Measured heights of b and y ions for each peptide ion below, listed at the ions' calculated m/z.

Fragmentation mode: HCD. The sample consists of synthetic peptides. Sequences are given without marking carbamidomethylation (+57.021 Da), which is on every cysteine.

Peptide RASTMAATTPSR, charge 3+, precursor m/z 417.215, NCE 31
158.092	20 [b(3)(2+)]
175.119	260 [y(1)]
180.106	130 [y(3)(2+)]
230.629	30 [y(4)(2+)]
262.151	70 [y(2)]
274.136	20 [b(5)(2+)]
309.655	50 [b(6)(2+)]
315.178	40 [b(3)]
359.204	999 [y(3)]
395.697	30 [b(8)(2+)]
416.225	839 [b(4)]
417.711	120 [y(8)(2+)]
460.251	420 [y(4)]
468.234	70 [y(9)(2+)]
547.266	969 [b(5)]
561.299	659 [y(5)]
618.303	829 [b(6)]
632.336	360 [y(6)]
689.340	300 [b(7)]
703.373	190 [y(7)]
790.388	40 [b(8)]
834.414	10 [y(8)]

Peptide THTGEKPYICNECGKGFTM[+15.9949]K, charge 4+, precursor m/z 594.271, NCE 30
147.113	50 [y(1)]
239.114	480 [b(2)]
294.148	20 [y(2)]
340.162	60 [b(3)]
364.194	10 [y(6)(2+)]
395.196	40 [y(3)]
397.183	10 [b(4)]
457.722	30 [b(8)(2+)]
472.720	50 [y(8)(2+)]
514.264	20 [b(9)(2+)]
526.226	50 [b(5)]
537.241	20 [y(9)(2+)]
542.264	20 [y(4)]
574.255	230 [y(14)(3+)]
594.279	999 [b(10)(2+)]
599.286	90 [y(5)]
616.953	30 [y(15)(3+)]
651.301	20 [b(11)(2+)]
654.321	40 [b(6)]
674.278	110 [y(11)(2+)]
678.974	70 [y(17)(3+)]
694.312	20 [b(18)(3+)]
712.657	360 [y(18)(3+)]
715.822	20 [b(12)(2+)]
727.381	10 [y(6)]
730.820	60 [y(12)(2+)]
743.324	20 [b(19)(3+)]
758.343	20 [y(19)(3+)]
784.402	50 [y(7)]
812.352	40 [y(13)(2+)]
824.348	10 [b(14)(2+)]
860.878	160 [y(14)(2+)]
944.433	20 [y(8)]
1347.549	20 [y(11)]

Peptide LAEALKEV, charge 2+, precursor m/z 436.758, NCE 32
118.086	200 [y(1)]
185.128	999 [b(2)]
247.129	50 [y(2)]
314.171	350 [b(3)]
375.224	989 [y(3)]
385.208	360 [b(4)]
488.308	270 [y(4)]
498.292	40 [b(5)]
559.345	330 [y(5)]
688.388	420 [y(6)]
755.430	70 [b(7)]
759.425	450 [y(7)]

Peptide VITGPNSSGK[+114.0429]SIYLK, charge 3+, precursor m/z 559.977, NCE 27
147.113	70 [y(1)]
213.160	170 [b(2)]
260.197	30 [y(2)]
314.207	20 [b(3)]
423.260	50 [y(3)]
505.287	20 [y(8)(2+)]
536.344	10 [y(4)]
623.376	40 [y(5)]
654.351	290 [y(11)(2+)]
682.862	200 [y(12)(2+)]
733.386	999 [y(13)(2+)]
789.928	80 [y(14)(2+)]
922.536	50 [y(7)]
1009.568	60 [y(8)]
1096.600	40 [y(9)]
1210.643	20 [y(10)]

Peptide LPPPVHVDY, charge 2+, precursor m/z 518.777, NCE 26
182.081	40 [y(1)]
211.144	270 [b(2)]
297.108	30 [y(2)]
308.197	20 [b(3)]
413.708	150 [y(7)(2+)]
428.240	20 [b(8)(2+)]
462.235	649 [y(8)(2+)]
533.235	10 [y(4)]
641.377	10 [b(6)]
729.357	60 [y(6)]
740.445	10 [b(7)]
826.409	999 [y(7)]
923.462	60 [y(8)]

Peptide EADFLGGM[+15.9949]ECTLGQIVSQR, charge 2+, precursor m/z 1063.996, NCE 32
175.119	250 [y(1)]
201.087	70 [b(2)]
303.178	120 [y(2)]
316.114	340 [b(3)]
390.210	999 [y(3)]
463.182	130 [b(4)]
489.278	500 [y(4)]
576.266	80 [b(5)]
602.362	340 [y(5)]
690.309	40 [b(7)]
730.421	140 [y(6)]
787.442	789 [y(7)]
900.526	250 [y(8)]
999.475	30 [y(18)(2+)]
1001.574	310 [y(9)]
1161.604	340 [y(10)]
1290.647	300 [y(11)]
1437.682	50 [y(12)]
1494.704	120 [y(13)]
1551.725	360 [y(14)]
1664.809	60 [y(15)]

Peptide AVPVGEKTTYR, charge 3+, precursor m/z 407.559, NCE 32
171.113	220 [b(2)]
175.119	310 [y(1)]
334.690	130 [y(5)(2+)]
338.182	130 [y(2)]
399.211	20 [y(6)(2+)]
427.722	509 [y(7)(2+)]
439.230	390 [y(3)]
477.256	609 [y(8)(2+)]
525.783	450 [y(9)(2+)]
540.278	519 [y(4)]
668.373	320 [y(5)]
797.415	90 [y(6)]
854.437	999 [y(7)]
953.505	300 [y(8)]

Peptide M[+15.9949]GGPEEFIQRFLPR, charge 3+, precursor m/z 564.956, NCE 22
205.064	470 [b(2)]
262.086	230 [b(3)]
272.172	20 [y(2)]
344.716	30 [y(5)(2+)]
385.256	10 [y(3)]
408.746	60 [y(6)(2+)]
465.288	80 [y(7)(2+)]
488.181	30 [b(5)]
538.822	260 [y(8)(2+)]
581.271	10 [b(10)(2+)]
603.343	180 [y(9)(2+)]
617.224	20 [b(6)]
667.864	70 [y(10)(2+)]
716.391	999 [y(11)(2+)]
744.902	539 [y(12)(2+)]
773.412	420 [y(13)(2+)]

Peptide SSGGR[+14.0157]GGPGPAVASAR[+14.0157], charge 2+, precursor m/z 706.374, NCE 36
189.135	819 [y(1)]
289.114	60 [b(4)]
418.241	190 [y(4)]
420.240	190 [y(9)(2+)]
448.223	529 [b(11)(2+)]
459.231	90 [b(5)]
497.757	280 [b(12)(2+)]
533.275	80 [b(13)(2+)]
573.274	90 [b(7)]
619.342	70 [y(14)(2+)]
685.399	250 [y(7)]
727.348	110 [b(9)]
742.421	110 [y(8)]
839.473	659 [y(9)]
895.438	360 [b(11)]
896.495	490 [y(10)]
953.516	999 [y(11)]
994.506	240 [b(12)]
1065.544	200 [b(13)]
1152.576	200 [b(14)]
1223.613	270 [b(15)]

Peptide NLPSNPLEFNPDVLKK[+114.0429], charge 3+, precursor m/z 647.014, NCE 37
228.134	290 [b(2)]
261.156	30 [y(1)]
325.187	130 [b(3)]
389.251	649 [y(2)]
407.245	260 [y(6)(2+)]
412.219	40 [b(4)]
464.267	30 [y(7)(2+)]
502.335	390 [y(3)]
526.262	90 [b(5)]
601.403	340 [y(4)]
623.315	40 [b(6)]
707.390	90 [y(11)(2+)]
716.430	220 [y(5)]
764.412	30 [y(12)(2+)]
813.483	999 [y(6)]
856.454	20 [y(14)(2+)]
865.441	40 [b(8)]
927.526	190 [y(7)]
1074.594	210 [y(8)]
1203.637	170 [y(9)]
1316.721	50 [y(10)]
1413.774	150 [y(11)]

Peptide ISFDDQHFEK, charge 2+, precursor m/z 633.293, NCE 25
147.113	90 [y(1)]
201.123	300 [b(2)]
276.155	70 [y(2)]
402.188	20 [y(6)(2+)]
423.224	120 [y(3)]
459.701	40 [y(7)(2+)]
463.219	40 [b(4)]
533.235	739 [y(8)(2+)]
560.241	10 [b(9)(2+)]
560.283	90 [y(4)]
576.751	999 [y(9)(2+)]
578.246	40 [b(5)]
688.341	80 [y(5)]
803.368	120 [y(6)]
843.363	50 [b(7)]
918.395	230 [y(7)]
990.432	40 [b(8)]
1065.464	350 [y(8)]
1119.474	50 [b(9)]
1152.496	290 [y(9)]

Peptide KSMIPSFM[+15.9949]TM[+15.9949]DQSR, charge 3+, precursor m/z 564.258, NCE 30
175.119	620 [y(1)]
216.134	76 [b(2)]
262.151	242 [y(2)]
326.640	45 [y(5)(2+)]
347.175	91 [b(3)]
377.163	212 [y(6)(2+)]
390.210	378 [y(3)]
450.681	166 [y(7)(2+)]
460.259	862 [b(4)]
505.237	726 [y(4)]
524.215	136 [y(8)(2+)]
616.258	999 [y(10)(2+)]
644.344	424 [b(6)]
652.272	454 [y(5)]
753.320	817 [y(6)]
791.412	484 [b(7)]
900.355	197 [y(7)]
938.447	106 [b(8)]

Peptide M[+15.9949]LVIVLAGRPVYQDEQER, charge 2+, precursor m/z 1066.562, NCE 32
175.119	460 [y(1)]
261.127	160 [b(2)]
360.195	260 [b(3)]
432.220	250 [y(3)]
473.279	100 [b(4)]
561.263	999 [y(4)]
572.348	50 [b(5)]
676.290	70 [y(5)]
685.432	50 [b(6)]
688.831	70 [y(11)(2+)]
724.350	40 [y(12)(2+)]
886.968	50 [y(15)(2+)]
967.412	70 [y(7)]
969.591	60 [b(9)]
993.044	360 [y(17)(2+)]
1163.533	559 [y(9)]
1571.861	150 [b(14)]

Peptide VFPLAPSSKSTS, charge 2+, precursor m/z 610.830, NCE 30
207.098	20 [y(2)]
247.144	130 [b(2)]
344.197	50 [b(3)]
347.174	40 [y(7)(2+)]
382.693	40 [y(8)(2+)]
422.225	20 [y(4)]
457.281	20 [b(4)]
487.761	999 [y(10)(2+)]
509.257	20 [y(5)]
528.318	50 [b(5)]
561.295	80 [y(11)(2+)]
596.289	30 [y(6)]
693.341	729 [y(7)]
764.378	360 [y(8)]
877.463	60 [y(9)]
974.515	250 [y(10)]